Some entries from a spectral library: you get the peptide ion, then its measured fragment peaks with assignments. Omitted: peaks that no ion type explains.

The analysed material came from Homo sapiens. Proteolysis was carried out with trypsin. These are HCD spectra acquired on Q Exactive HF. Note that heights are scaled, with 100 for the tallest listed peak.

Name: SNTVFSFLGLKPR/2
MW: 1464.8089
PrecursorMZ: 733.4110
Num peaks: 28
120.08 84 immonium F
143.12 11 LG-CO internal
171.11 8 LG internal
173.13 14 TV-CO internal
175.12 20 y1
183.11 8 TV-H2O internal
198.09 5 NT-H2O internal
201.12 17 TV internal
202.08 34 b2
216.10 9 NT internal
233.16 16 FL-CO internal
235.11 10 FS internal
261.16 7 FL internal
272.17 22 y2
275.13 6 a3
285.12 48 b3-H2O
303.13 57 b3
384.18 26 b4-H2O
400.27 11 y3
402.20 12 b4
570.37 33 y5
582.35 8 y10++
683.46 22 y6
830.53 20 y7
917.55 58 y8
1064.62 100 y9
1163.69 20 y10
1264.74 8 y11
Match confidence: secure, 99%

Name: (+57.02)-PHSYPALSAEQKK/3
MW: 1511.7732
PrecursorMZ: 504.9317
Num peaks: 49
110.07 28 immonium H
127.09 100 a1
129.10 46 y1-H2O
130.09 12 y1-NH3
131.08 12 SA-CO internal
136.08 18 immonium Y
141.10 9 PA-CO internal
147.11 18 y1
159.08 8 SA internal
169.10 8 PA internal
173.13 3 LS-CO internal
201.09 4 AE internal
201.12 3 LS internal
225.10 9 HS internal
240.10 4 EQ-H2O internal
257.16 6 QK internal
257.20 3 y2-H2O
258.11 7 EQ internal
264.14 15 a2
271.62 3 b4++
275.21 15 y2
288.12 7 SAE internal
292.14 23 b2
302.18 3 y5++
320.15 15 b5++
329.15 3 AEQ internal
332.16 3 YPA internal
345.69 13 y6++
361.16 16 b3-H2O
379.17 29 b3
385.25 4 y3-H2O
386.24 9 y3-NH3
402.23 6 y7++
403.26 12 y3
416.18 6 SAEQ internal
486.28 10 y9++
524.22 60 b4-H2O
532.31 14 y4
542.23 75 b4
603.34 31 y5
672.36 5 y6-H2O
679.86 3 y12++
682.33 4 a6
690.38 96 y6
710.32 66 b6
803.46 28 y7
823.41 4 b7
874.50 10 y8
971.55 9 y9
Match confidence: probable, 90%